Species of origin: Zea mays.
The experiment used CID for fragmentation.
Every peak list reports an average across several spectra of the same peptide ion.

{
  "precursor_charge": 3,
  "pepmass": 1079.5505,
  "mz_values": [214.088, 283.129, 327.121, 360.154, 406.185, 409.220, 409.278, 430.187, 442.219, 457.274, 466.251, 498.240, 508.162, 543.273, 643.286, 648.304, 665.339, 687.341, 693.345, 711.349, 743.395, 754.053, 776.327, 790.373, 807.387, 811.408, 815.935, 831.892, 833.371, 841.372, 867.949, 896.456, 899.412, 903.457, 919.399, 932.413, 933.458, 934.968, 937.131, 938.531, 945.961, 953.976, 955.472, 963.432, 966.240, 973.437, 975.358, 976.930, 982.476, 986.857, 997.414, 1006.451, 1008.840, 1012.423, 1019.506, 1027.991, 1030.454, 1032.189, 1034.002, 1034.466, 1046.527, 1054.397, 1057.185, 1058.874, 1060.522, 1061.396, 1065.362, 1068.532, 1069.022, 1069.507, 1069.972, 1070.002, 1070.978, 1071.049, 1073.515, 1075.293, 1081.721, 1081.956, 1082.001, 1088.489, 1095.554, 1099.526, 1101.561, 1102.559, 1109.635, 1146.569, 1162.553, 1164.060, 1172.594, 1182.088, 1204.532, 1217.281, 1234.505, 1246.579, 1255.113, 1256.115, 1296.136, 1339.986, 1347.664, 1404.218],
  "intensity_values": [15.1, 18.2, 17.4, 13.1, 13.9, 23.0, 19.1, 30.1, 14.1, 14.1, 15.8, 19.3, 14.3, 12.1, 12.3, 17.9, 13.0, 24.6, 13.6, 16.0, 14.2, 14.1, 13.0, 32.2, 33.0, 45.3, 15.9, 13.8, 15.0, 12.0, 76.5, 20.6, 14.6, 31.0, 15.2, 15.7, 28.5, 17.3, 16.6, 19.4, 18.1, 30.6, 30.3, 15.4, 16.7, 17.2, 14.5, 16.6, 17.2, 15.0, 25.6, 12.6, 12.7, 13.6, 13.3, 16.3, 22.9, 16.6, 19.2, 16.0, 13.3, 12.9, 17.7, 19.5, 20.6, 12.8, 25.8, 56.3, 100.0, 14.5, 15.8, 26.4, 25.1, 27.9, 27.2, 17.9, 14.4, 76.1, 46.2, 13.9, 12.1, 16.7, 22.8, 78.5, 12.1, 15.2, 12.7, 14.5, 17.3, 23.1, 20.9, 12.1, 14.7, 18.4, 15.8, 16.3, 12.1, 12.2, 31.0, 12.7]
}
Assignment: AAADTLSVFATHSVHLIGDGTAPTIAALEAC[+57.0215]R (0.90)
Mods: carbamidomethylation on C31
Formula: C140H226N40O46S
Matched intensity: 33%
Residues whose order the peaks leave open: A3-T5, S7-V14, H15-L16, P23-T24, L28-E29, A30-R32
Peak labels:
- y3, 406.185
- b5, 430.187
- b6, 543.273
- y5, 648.304
- b8-18, 711.349
- y7, 790.373
- b16^2, 811.408
- b17^2, 867.949
- b18^2, 896.456
- y8, 903.457
- y18^2, 933.458
- b19^2, 953.976
- b20^2, 982.476
- y30^3, 1032.189
- b22^2, 1068.532
- b22^2 iso1, 1069.022
- b22^2 iso2, 1069.507
- b22^2 iso3, 1070.002
- p-18^3, 1073.515
- y10, 1101.561
- y11, 1172.594
- y26^2, 1347.664
- y27^2, 1404.218